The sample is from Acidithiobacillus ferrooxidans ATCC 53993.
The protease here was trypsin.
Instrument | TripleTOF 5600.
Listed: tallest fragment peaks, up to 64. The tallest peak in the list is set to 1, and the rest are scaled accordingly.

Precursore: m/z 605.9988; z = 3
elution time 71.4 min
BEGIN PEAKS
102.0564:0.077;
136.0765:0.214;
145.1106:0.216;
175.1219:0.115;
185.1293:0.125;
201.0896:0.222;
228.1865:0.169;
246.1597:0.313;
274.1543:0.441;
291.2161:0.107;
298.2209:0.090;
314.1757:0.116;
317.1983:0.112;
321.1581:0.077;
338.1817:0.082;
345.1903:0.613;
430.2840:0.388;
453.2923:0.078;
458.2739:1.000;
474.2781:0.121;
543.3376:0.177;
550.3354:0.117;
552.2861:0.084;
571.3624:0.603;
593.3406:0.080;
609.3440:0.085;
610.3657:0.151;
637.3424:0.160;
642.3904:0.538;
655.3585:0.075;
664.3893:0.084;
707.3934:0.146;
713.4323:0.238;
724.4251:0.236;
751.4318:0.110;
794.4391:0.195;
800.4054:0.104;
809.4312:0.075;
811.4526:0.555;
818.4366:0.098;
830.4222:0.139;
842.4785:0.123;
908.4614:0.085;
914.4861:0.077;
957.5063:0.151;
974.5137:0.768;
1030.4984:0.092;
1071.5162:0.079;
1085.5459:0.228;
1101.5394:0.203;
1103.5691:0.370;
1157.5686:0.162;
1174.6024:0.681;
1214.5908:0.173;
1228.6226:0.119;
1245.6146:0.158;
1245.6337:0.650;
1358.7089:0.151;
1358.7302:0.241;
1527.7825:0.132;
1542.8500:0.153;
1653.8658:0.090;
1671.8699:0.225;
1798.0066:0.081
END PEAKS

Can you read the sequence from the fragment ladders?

The precursor appears at m/z 605.9988 with charge 3+; its neutral mass is 1814.975 Da.

y ladder as read from the C-terminus, with water plus a proton (19.018) as the base:
y1 175.1219: +156.1041 = R
y2 338.1817: +163.0598 = Y
y4 724.4251: +386.2434 = possibly K(+144.10) + N
y5 811.4526: +87.0275 = S
y6 974.5137: +163.0611 = Y
y7 1103.5691: +129.0554 = E
y8 1174.6024: +71.0333 = A
y9 1245.6337: +71.0313 = A
y10 1358.7089: +113.0752 = L/I
y12 1542.8500: +184.1411 = possibly A + L/I
End of the y ladder to MH+: 273.13 = E with the terminal +144.10

We read the b series from the N-terminus, starting from a proton (1.007):
b1 274.1543: +273.1470 = E with the terminal +144.10
b2 345.1903: +71.0360 = A
b3 458.2739: +113.0836 = L/I
b4 571.3624: +113.0885 = L/I
b5 642.3904: +71.0280 = A
b6 713.4323: +71.0419 = A
b7 842.4785: +129.0462 = E

Sequence with mass gaps: (+144.10)-EALLAAEYS(386.2434 Da)YR. Mass does not tell L from I, so L stands for either.

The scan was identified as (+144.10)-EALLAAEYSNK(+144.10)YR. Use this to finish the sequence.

The gap of 386.2434 is NK(+144.10), calculated 386.240.
Total: 1814.977 Da calculated, 1814.975 Da from the precursor.

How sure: 99%
Annotation: 458.2739 (b3), 974.5137 (y6), 1174.6024 (y8), 1245.6337 (y9), 345.1903 (b2), 571.3624 (b4), 811.4526 (y5), 642.3904 (b5), 274.1543 (b1), 430.2840 (a3), 1103.5691 (y7), 246.1597 (a1), 713.4323 (b6), 724.4251 (y4), 1085.5459 (y7-H2O), 201.0896 (int AE), 145.1106 (cleaved tag), 136.0765 (imm Y), 794.4391 (y5-NH3), 1157.5686 (y8-NH3), 637.3424 (int YSNK(+144.10)), 1542.8500 (y12), 1358.7089 (y10), 957.5063 (y6-NH3), 707.3934 (y4-NH3), 185.1293 (int AL), 842.4785 (b7), 474.2781 (int SNK(+144.10)), 1228.6226 (y9-NH3), 175.1219 (y1), 317.1983 (a2), 552.2861 (y7^2), 338.1817 (y2), 321.1581 (y2-NH3), 102.0564 (imm E)